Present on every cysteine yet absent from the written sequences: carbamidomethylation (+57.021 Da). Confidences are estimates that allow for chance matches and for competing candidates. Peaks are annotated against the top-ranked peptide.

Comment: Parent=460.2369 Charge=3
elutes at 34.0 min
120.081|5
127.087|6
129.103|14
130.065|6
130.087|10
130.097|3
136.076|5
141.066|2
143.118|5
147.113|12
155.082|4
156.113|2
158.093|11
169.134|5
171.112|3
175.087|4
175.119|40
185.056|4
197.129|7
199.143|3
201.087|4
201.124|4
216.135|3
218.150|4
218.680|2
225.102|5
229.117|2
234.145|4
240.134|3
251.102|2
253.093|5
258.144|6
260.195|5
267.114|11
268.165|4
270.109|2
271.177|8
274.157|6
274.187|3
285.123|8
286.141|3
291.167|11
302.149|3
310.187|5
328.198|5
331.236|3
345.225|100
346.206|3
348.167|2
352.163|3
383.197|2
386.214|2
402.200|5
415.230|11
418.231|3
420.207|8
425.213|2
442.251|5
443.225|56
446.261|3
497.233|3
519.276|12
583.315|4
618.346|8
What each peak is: 129.103 is y1-H2O | 130.087 is y1-NH3 | 147.113 is y1 | 169.134 is a2 | 197.129 is b2 | 201.124 is y2-NH3 | 218.150 is y2 | 268.165 is b3 | 331.236 is y3 | 383.197 is b4 | 446.261 is y4 | 497.233 is b5 | 583.315 is y5
Peptide matches:
  (+26.02)-LGADNAEVHDIAK (0.40)
Neutral mass: 1377.689 Da

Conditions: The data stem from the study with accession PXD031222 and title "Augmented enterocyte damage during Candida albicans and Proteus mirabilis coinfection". Organisms in this study: Candida albicans and Proteus mirabilis HI4320. Proteins were digested with trypsin. Instrument: Q Exactive HF.